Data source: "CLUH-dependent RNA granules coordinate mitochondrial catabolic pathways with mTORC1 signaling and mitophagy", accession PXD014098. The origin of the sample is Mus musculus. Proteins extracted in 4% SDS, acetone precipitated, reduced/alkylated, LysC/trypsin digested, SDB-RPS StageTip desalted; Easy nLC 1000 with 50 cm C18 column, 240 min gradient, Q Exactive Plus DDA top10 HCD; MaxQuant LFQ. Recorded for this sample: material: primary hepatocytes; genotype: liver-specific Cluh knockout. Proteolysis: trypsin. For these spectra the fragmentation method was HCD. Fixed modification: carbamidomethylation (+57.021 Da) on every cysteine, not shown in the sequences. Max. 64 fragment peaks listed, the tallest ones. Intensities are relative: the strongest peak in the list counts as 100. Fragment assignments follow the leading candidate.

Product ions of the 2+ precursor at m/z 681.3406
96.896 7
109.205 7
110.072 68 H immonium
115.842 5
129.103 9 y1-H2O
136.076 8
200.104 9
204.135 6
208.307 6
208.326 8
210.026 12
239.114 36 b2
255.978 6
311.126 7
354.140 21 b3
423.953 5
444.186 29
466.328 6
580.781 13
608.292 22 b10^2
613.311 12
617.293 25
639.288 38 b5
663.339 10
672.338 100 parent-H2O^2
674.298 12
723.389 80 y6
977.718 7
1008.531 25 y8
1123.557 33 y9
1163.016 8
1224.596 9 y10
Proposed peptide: HTDWVPHGREK, secure, 99%
Monoisotopic mass: 1360.6636 Da | Precursor error: +2.2 ppm | Matched intensity: 68% | Bonds covered: 5 of 10 | Measured neutral mass: 1360.667 Da